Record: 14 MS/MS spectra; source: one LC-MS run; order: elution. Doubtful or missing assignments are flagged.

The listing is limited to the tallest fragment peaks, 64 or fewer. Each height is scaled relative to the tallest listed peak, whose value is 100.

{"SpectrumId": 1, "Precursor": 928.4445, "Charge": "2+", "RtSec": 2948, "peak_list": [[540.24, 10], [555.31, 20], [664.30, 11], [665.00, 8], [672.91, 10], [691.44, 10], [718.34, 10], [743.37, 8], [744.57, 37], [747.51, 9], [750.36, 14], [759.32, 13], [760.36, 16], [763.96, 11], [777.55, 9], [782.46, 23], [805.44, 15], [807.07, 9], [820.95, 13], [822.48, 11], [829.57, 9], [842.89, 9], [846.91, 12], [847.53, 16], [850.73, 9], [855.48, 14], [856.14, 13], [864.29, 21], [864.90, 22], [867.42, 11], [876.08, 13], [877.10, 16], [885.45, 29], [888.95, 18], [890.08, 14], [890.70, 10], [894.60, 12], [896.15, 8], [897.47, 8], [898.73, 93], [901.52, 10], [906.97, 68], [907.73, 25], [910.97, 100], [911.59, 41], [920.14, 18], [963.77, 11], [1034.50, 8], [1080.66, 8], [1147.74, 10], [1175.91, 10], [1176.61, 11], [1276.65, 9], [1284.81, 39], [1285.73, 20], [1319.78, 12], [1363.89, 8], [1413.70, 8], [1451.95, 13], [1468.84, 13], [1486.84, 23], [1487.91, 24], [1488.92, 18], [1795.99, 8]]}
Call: [Carbamyl]-QREDHIAGEITSAEEK [0.65]
Observed mass: 1854.874 Da
Explained peaks: 555.31 [b4-17], 664.30 [y6], 759.32 [y7-18], 760.36 [y7-17], 777.55 [y7], 805.44 [b6-17], 822.48 [b6], 842.89 [y15^2+], 1034.50 [y10], 1147.74 [y11], 1276.65 [b11-17], 1284.81 [y12], 1285.73 [y12 isotope]

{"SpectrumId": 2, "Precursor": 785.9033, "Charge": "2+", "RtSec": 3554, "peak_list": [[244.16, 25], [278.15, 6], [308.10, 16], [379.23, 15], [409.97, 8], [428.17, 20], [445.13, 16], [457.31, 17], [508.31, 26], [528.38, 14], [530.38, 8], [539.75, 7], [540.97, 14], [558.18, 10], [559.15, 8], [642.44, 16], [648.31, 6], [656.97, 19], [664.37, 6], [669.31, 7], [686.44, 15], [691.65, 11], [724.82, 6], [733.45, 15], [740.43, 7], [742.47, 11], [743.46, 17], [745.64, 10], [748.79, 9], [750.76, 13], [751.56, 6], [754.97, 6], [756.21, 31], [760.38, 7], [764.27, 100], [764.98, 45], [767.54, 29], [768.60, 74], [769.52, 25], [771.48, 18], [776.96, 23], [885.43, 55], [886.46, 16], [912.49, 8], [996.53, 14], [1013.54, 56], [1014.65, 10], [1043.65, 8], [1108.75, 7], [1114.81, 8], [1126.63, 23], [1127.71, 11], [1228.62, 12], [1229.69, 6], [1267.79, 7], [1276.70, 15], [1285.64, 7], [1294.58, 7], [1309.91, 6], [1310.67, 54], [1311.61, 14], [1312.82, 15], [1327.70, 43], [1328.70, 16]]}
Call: [Carbamyl]-KSWLQNENANVPK [0.60]; alternatively K[Carbamyl]SWLQNENANVPK [0.30]
Protein match: Phosphoserine aminotransferase (serC, P80862)
Organism: Bacillus subtilis
Observed mass: 1569.792 Da
Explained peaks (best match): 244.16 [y2], 428.17 [b3-17], 445.13 [b3], 457.31 [y4], 528.38 [y5], 530.38 [a4], 642.44 [y6], 656.97 [y11^2+], 664.37 [b11^2+], 669.31 [b5-17], 686.44 [b5], 771.48 [y7], 776.96 [parent-18^2+], 885.43 [y8], 886.46 [y8 isotope], 912.49 [b7-17], 996.53 [y9-17], 1013.54 [y9], 1014.65 [y9 isotope], 1043.65 [b8], 1108.75 [y10-18], 1126.63 [y10], 1127.71 [y10 isotope], 1228.62 [b10], 1229.69 [b10 isotope], 1294.58 [y11-18], 1310.67 [b11-17], 1311.61 [b11-17 isotope], 1312.82 [y11], 1327.70 [b11], 1328.70 [b11 isotope]

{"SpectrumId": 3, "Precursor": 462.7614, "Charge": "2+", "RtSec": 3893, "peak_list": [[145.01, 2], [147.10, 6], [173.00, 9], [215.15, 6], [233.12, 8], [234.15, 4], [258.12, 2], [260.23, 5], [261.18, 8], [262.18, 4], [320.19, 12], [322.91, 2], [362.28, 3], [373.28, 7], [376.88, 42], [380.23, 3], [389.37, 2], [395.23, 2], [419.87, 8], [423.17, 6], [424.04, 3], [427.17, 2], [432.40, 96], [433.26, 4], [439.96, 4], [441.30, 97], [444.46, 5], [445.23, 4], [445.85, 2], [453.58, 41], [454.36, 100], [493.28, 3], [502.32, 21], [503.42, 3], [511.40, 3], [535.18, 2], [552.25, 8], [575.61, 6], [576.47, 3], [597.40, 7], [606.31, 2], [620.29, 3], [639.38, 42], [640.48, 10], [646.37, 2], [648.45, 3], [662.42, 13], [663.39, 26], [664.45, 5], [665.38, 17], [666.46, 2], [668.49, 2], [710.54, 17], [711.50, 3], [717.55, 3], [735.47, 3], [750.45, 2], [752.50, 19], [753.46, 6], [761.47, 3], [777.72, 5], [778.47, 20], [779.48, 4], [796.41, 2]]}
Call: [Carbamyl]-EIHELIK [0.85]
Mods: carbamylation on the N-terminus
Calculated monoisotopic mass: 923.5076 Da
Backbone bonds with an ion: 6 of 6
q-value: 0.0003
Protein match: Biotin carboxyl carrier protein of acetyl-CoA carboxylase (accB, P49786)
Organism: Bacillus subtilis
Observed mass: 923.508 Da
Residues the ladder does not order: none
Explained peaks: 145.01 [a1], 147.10 [y1], 173.00 [b1], 258.12 [a2], 260.23 [y2], 320.19 [y5^2+], 373.28 [y3], 376.88 [y6^2+], 395.23 [a3], 423.17 [b3], 453.58 [parent-18^2+], 502.32 [y4], 503.42 [y4 isotope], 552.25 [b4], 639.38 [y5], 640.48 [y5 isotope], 665.38 [b5], 666.46 [b5 isotope], 735.47 [y6-17], 752.50 [y6], 753.46 [y6 isotope], 778.47 [b6], 779.48 [b6 isotope]

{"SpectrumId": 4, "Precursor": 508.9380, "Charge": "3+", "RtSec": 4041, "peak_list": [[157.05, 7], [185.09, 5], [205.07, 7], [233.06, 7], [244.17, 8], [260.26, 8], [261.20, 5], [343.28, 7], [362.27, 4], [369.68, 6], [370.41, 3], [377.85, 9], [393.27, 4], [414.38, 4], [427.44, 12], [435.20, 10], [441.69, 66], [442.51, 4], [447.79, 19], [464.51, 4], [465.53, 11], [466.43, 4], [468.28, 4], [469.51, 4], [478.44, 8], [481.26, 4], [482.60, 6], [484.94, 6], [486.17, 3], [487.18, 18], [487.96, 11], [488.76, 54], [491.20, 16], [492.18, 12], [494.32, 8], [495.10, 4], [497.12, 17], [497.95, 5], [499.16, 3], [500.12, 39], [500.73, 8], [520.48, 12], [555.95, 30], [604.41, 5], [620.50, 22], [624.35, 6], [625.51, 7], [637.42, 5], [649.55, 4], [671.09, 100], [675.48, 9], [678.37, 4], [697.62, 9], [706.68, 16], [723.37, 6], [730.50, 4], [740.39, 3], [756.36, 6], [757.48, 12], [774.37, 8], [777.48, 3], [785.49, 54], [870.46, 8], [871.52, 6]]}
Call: LATEAADDILHGK[Carbamyl]K [0.80]; alternatively LATEAADDILHGKK[Carbamyl] [0.10]
Protein match: Ribose import binding protein RbsB (rbsB, P36949)
Organism: Bacillus subtilis
Observed mass: 1523.792 Da
Explained peaks (best match): 157.05 [a2], 185.09 [b2], 427.44 [y7^2+], 441.69 [b9-18^2+ or y12-18^3+], 447.79 [y12^3+], 468.28 [b5-18], 484.94 [y8^2+], 494.32 [y4-18], 520.48 [y9^2+], 555.95 [y10^2+], 604.41 [b12^2+], 620.50 [y11^2+], 625.51 [y5], 671.09 [y12^2+], 706.68 [y13^2+]

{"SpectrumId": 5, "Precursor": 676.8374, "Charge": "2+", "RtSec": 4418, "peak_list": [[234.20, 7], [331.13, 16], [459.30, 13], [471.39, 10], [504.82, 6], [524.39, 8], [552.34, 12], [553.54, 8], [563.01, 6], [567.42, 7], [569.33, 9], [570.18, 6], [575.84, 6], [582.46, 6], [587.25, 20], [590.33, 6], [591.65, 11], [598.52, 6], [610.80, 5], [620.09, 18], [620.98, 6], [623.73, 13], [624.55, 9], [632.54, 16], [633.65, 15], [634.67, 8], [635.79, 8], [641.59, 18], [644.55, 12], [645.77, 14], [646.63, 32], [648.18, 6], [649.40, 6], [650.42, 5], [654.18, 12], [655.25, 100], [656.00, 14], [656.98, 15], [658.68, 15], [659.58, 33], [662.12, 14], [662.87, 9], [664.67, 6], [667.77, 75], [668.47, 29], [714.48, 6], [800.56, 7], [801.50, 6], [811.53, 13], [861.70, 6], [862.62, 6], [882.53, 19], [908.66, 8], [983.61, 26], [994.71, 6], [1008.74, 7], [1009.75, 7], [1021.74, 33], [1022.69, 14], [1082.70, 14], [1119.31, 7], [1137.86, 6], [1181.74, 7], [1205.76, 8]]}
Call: [Carbamyl]-QVVTAEDYAVSK [0.85]
Mods: carbamylation on the N-terminus
Calculated monoisotopic mass: 1351.6620 Da
Backbone bonds with an ion: 7 of 11
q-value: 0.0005
Protein match: Phosphoglucomutase (pgcA, P18159)
Organism: Bacillus subtilis
Observed mass: 1351.660 Da
Residues the ladder does not order: E6-D7, Y8-V10, S11-K12
Explained peaks: 234.20 [y2], 471.39 [b4], 524.39 [b5-18], 567.42 [y5], 591.65 [y11^2+], 667.77 [parent-18^2+], 811.53 [y7], 882.53 [y8], 983.61 [y9], 1082.70 [y10], 1181.74 [y11]

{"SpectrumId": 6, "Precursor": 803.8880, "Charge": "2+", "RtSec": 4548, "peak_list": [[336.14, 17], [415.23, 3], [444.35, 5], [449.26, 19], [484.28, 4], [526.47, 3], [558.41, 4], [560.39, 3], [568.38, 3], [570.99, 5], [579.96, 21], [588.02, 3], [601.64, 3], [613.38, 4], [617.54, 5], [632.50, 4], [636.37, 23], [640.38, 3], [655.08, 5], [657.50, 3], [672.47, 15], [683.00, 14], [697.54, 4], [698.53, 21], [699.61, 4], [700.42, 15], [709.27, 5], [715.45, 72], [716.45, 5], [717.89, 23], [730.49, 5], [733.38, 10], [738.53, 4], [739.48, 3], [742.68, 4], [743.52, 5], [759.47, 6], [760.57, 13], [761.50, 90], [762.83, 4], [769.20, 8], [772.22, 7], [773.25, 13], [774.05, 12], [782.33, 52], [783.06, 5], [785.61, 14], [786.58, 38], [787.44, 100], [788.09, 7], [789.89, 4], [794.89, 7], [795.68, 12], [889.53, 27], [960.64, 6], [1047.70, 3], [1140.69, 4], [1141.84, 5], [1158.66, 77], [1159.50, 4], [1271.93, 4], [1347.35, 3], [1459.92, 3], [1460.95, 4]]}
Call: [Carbamyl]-EYLPTASNQGENLK [0.85]
Mods: carbamylation on the N-terminus
Calculated monoisotopic mass: 1605.7635 Da
Backbone bonds with an ion: 6 of 13
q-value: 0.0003
Protein match: Uncharacterized protein YwnB (ywnB, P71037)
Organism: Bacillus subtilis
Observed mass: 1605.761 Da
Residues the ladder does not order: P4-T5, S7-Q9, G10-K14
Explained peaks: 336.14 [b2], 449.26 [b3], 560.39 [y5], 579.96 [y11^2+], 636.37 [y12^2+], 700.42 [b6-18], 717.89 [y13^2+], 787.44 [b7-18], 794.89 [parent-18^2+], 889.53 [y8], 960.64 [y9], 1140.69 [y11-18], 1158.66 [y11], 1159.50 [y11 isotope]

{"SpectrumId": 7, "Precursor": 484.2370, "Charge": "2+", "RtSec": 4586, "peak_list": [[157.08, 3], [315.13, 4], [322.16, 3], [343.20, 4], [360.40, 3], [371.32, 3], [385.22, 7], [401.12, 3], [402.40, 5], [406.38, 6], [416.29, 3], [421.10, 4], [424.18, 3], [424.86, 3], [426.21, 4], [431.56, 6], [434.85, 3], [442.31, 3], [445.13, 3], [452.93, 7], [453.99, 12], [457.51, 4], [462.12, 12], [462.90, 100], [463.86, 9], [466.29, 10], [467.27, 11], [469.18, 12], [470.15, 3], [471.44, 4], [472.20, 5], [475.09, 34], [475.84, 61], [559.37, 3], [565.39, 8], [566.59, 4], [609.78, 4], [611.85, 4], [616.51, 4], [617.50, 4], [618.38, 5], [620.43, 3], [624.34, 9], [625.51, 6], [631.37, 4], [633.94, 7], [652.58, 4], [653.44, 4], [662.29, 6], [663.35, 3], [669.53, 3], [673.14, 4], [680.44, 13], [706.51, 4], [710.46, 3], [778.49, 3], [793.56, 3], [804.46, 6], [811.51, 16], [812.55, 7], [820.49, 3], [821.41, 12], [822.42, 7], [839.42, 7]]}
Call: [Carbamyl]-IMDRFDK [0.80]
Observed mass: 966.459 Da
Explained peaks: 157.08 [b1], 385.22 [b3-18], 475.09 [parent-18^2+], 559.37 [b4], 565.39 [y4], 680.44 [y5], 706.51 [b5], 804.46 [b6-17], 811.51 [y6], 812.55 [y6 isotope], 821.41 [b6], 822.42 [b6 isotope]

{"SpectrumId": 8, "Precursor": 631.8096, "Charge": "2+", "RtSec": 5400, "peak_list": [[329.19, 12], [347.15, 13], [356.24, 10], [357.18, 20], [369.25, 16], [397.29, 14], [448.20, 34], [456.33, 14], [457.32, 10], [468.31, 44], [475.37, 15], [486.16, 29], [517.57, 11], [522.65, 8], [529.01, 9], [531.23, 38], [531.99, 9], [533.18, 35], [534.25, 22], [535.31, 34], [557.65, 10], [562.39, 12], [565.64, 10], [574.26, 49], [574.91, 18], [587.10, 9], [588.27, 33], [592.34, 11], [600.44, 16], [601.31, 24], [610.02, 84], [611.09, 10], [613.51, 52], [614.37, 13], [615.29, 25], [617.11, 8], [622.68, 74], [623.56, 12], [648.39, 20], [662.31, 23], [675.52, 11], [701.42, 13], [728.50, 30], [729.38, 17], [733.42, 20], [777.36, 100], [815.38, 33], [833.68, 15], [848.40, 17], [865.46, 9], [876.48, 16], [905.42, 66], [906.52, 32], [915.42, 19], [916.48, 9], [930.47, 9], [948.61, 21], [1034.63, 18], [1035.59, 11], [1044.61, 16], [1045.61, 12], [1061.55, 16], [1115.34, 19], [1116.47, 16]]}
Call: [Carbamyl]-IETVEISDDAK [0.90]
Mods: carbamylation on the N-terminus
Calculated monoisotopic mass: 1261.6038 Da
Backbone bonds with an ion: 6 of 10
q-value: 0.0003
Protein match: DNA-directed RNA polymerase subunit alpha (rpoA, P20429)
Organism: Bacillus subtilis
Observed mass: 1261.605 Da
Residues the ladder does not order: I1-T3, D9-K11
Explained peaks: 369.25 [b3-18], 448.20 [y4], 468.31 [b4-18], 486.16 [b4], 535.31 [y5], 615.29 [b5], 622.68 [parent-18^2+], 648.39 [y6], 728.50 [b6], 729.38 [b6 isotope], 777.36 [y7], 815.38 [b7], 876.48 [y8], 930.47 [b8]

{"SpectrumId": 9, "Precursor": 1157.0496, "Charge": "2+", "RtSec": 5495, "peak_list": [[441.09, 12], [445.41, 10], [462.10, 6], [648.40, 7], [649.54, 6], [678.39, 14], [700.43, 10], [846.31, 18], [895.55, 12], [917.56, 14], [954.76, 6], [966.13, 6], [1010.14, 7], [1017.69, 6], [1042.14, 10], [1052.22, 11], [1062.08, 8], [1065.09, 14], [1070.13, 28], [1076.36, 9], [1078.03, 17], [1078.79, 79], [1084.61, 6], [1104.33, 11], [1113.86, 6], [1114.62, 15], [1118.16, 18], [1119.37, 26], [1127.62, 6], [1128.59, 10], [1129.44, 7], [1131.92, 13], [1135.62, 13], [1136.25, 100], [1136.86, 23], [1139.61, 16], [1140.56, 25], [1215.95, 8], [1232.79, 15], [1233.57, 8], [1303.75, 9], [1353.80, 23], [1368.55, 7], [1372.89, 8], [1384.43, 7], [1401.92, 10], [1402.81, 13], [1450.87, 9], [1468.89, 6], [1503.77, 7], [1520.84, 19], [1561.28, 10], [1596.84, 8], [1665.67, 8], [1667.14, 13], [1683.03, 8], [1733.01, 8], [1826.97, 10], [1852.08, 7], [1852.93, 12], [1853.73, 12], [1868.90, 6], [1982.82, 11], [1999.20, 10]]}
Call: [Carbamyl]-DRPAVTYNGQSWTYGELNAK [0.35]
Observed mass: 2312.085 Da
Explained peaks: 445.41 [y4], 846.31 [b7], 895.55 [y8], 1017.69 [b9], 1078.03 [y19^2+], 1127.62 [b10-18], 1128.59 [b10-17], 1129.44 [b10-17 isotope], 1232.79 [b11], 1353.80 [y12], 1683.03 [b14], 1852.08 [b16-17], 1868.90 [b16], 1999.20 [y18]

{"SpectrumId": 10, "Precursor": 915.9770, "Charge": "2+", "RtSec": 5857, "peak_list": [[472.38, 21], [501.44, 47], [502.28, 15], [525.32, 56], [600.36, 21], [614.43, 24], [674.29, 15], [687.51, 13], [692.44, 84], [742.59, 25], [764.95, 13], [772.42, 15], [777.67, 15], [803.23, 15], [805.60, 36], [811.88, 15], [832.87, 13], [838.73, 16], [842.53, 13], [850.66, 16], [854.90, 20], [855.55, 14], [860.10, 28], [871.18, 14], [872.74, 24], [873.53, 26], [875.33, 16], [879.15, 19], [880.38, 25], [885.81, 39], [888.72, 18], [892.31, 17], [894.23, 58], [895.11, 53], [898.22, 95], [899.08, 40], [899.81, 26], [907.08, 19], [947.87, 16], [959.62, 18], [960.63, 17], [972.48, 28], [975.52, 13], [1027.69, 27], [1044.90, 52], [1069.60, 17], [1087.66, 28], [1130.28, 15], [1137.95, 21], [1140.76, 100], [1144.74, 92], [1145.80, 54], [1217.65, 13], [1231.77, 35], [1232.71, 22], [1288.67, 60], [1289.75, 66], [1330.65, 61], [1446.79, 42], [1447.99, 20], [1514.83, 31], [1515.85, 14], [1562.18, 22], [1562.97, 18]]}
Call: [Carbamidomethyl]-VLDSAGSGDTEQIALGIK [0.70]
Observed mass: 1829.939 Da
Explained peaks: 472.38 [b4], 501.44 [y5], 502.28 [y5 isotope], 525.32 [b5-18], 600.36 [b6], 614.43 [y6], 687.51 [b7], 742.59 [y7], 907.08 [parent-18^2+], 1069.60 [y10-18], 1087.66 [y10], 1144.74 [y11], 1145.80 [y11 isotope], 1217.65 [b12], 1231.77 [y12], 1232.71 [y12 isotope], 1288.67 [y13], 1330.65 [b13], 1446.79 [y15], 1447.99 [y15 isotope], 1514.83 [b15], 1515.85 [b15 isotope]

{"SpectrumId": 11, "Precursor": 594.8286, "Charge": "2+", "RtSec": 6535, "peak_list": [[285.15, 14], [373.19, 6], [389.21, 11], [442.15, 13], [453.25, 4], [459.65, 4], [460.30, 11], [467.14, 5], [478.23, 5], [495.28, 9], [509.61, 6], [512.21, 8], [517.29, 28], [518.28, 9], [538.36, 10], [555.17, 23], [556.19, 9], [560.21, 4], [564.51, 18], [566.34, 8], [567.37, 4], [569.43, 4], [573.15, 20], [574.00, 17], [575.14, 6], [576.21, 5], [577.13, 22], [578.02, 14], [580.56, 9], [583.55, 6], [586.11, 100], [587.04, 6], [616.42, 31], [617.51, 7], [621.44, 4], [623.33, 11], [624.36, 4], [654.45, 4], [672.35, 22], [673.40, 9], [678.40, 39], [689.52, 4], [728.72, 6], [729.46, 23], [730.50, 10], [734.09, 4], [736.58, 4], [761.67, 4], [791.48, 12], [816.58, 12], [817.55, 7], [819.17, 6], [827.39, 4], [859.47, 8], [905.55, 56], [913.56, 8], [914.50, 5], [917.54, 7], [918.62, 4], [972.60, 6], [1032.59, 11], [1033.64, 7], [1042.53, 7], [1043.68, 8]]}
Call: [Carbamyl]-IDTSLVQIEK [0.90]
Mods: carbamylation on the N-terminus
Calculated monoisotopic mass: 1187.6398 Da
Backbone bonds with an ion: 9 of 9
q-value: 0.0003
Protein match: Heme-based aerotactic transducer HemAT (hemAT, O07621)
Organism: Bacillus subtilis
Observed mass: 1187.643 Da
Residues the ladder does not order: none
Explained peaks: 373.19 [b3], 389.21 [y3], 442.15 [b4-18], 460.30 [b4], 517.29 [y4], 518.28 [y4 isotope], 586.11 [parent-18^2+], 616.42 [y5], 617.51 [y5 isotope], 654.45 [b6-18], 672.35 [b6], 673.40 [b6 isotope], 729.46 [y6], 730.50 [y6 isotope], 816.58 [y7], 817.55 [y7 isotope], 913.56 [b8], 914.50 [b8 isotope], 917.54 [y8], 918.62 [y8 isotope], 1032.59 [y9], 1033.64 [y9 isotope], 1042.53 [b9]

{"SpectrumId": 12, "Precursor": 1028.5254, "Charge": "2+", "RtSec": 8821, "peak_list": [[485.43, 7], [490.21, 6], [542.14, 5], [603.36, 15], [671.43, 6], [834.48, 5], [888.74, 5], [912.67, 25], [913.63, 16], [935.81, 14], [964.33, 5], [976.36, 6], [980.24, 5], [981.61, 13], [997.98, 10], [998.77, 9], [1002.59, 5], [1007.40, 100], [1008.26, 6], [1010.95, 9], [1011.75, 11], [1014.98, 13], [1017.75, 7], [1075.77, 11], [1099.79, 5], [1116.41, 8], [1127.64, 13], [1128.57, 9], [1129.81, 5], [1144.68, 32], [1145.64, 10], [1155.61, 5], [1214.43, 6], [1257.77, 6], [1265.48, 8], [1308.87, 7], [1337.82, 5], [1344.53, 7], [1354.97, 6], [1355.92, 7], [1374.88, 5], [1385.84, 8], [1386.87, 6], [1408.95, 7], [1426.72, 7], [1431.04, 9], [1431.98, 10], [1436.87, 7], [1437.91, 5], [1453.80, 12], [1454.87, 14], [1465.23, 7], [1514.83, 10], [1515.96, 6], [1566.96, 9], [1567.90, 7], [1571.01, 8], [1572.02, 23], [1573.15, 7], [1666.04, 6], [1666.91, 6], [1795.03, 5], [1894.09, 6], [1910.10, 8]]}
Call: [Carbamyl]-IRNDEYFYPLVLVEDK [0.75]
Observed mass: 2055.036 Da
Explained peaks: 603.36 [y5], 671.43 [b5], 834.48 [b6], 912.67 [y8], 913.63 [y8 isotope], 981.61 [b7], 1075.77 [y9], 1127.64 [b8-17], 1128.57 [b8-17 isotope], 1144.68 [b8], 1145.64 [b8 isotope], 1337.82 [b10-17], 1385.84 [y11], 1386.87 [y11 isotope], 1436.87 [b11-17], 1437.91 [b11-17 isotope], 1453.80 [b11], 1514.83 [y12], 1515.96 [y12 isotope], 1566.96 [b12], 1567.90 [b12 isotope], 1666.04 [b13], 1666.91 [b13 isotope], 1795.03 [b14], 1910.10 [b15]

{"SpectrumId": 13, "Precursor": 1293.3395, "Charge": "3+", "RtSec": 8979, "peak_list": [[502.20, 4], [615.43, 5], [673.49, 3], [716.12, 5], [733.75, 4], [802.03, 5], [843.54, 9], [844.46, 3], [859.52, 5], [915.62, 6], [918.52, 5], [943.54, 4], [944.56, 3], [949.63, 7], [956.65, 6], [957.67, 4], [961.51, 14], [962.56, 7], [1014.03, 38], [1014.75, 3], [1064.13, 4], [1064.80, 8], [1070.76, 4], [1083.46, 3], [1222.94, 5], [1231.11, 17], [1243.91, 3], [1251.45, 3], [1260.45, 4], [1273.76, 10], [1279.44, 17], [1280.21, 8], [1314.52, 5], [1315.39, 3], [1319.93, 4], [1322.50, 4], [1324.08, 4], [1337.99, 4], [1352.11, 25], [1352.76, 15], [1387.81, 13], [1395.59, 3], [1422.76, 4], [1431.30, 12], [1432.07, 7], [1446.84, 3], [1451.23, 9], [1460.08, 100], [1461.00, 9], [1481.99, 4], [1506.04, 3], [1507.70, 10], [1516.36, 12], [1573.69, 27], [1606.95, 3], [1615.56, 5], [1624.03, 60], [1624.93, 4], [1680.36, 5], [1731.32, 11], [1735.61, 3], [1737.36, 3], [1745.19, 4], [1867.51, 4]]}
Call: [Carbamyl]-GASC[Carbamidomethyl]TITNIGSAGGQWFTPVINHPEVAILGIGRIAEK [0.35]
Observed mass: 3876.997 Da
Explained peaks: 502.20 [b5-18], 615.43 [b6-18], 673.49 [y6], 802.03 [y15^2+], 843.54 [y8], 844.46 [y8 isotope], 915.62 [y17^2+], 943.54 [b9-18], 956.65 [y9], 961.51 [b9], 962.56 [b9 isotope], 1014.03 [y19^2+], 1064.13 [y20^2+], 1231.11 [y22^2+], 1273.76 [b14-17], 1352.11 [y25^2+], 1507.70 [y29-17^2+]

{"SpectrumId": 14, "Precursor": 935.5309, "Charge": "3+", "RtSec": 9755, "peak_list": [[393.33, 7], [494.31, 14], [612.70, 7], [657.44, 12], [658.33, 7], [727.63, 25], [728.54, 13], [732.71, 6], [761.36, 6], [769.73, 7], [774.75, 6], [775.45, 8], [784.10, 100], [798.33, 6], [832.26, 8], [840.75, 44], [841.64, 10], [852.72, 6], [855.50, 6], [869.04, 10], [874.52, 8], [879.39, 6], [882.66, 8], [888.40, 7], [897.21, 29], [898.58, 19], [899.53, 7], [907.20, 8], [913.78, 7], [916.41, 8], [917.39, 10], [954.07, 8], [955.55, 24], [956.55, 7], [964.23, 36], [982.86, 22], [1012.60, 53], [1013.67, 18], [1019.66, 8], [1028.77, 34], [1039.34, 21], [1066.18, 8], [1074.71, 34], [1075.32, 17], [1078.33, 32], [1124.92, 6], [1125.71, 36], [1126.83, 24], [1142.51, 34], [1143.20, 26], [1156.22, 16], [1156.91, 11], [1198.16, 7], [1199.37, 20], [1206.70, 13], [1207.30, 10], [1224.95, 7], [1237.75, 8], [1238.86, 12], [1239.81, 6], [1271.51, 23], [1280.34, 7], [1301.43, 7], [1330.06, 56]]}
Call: [Carbamidomethyl]-IGVIESLLDKVDNLIIGGGLAYTFVK [0.30]
Observed mass: 2803.571 Da
Explained peaks: 393.33 [y3], 494.31 [y4], 657.44 [y5], 727.63 [b13^2+], 784.10 [b14^2+], 840.75 [y16^2+ or b15^2+], 882.66 [b8], 897.21 [b16^2+], 898.58 [y8], 899.53 [y8 isotope], 954.07 [b18^2+], 955.55 [y9], 956.55 [y9 isotope], 982.86 [b19^2+], 1012.60 [y10], 1013.67 [y10 isotope], 1039.34 [b20^2+], 1074.71 [b21^2+], 1075.32 [y20^2+], 1125.71 [y11 or b10], 1156.22 [b22^2+], 1206.70 [b23^2+ or b11-18], 1238.86 [y12], 1330.06 [b25^2+]

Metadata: The sample was taken from Bacillus subtilis subsp. subtilis str. 168. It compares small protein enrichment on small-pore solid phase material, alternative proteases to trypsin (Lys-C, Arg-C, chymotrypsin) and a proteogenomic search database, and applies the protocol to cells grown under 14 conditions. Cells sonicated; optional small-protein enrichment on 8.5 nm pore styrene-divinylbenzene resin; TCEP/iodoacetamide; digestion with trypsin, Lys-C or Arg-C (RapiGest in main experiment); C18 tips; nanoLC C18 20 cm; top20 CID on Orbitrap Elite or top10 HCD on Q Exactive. Sample details: strain: 168 trp+; material: cells; extract: Lys-C digest; method: LTQ Orbitrap Elite, CID. The peptides come from proteins digested with trypsin. Tandem mass spectra were obtained by CID. Fragments were measured at unit resolution, so match them within 0.5 m/z.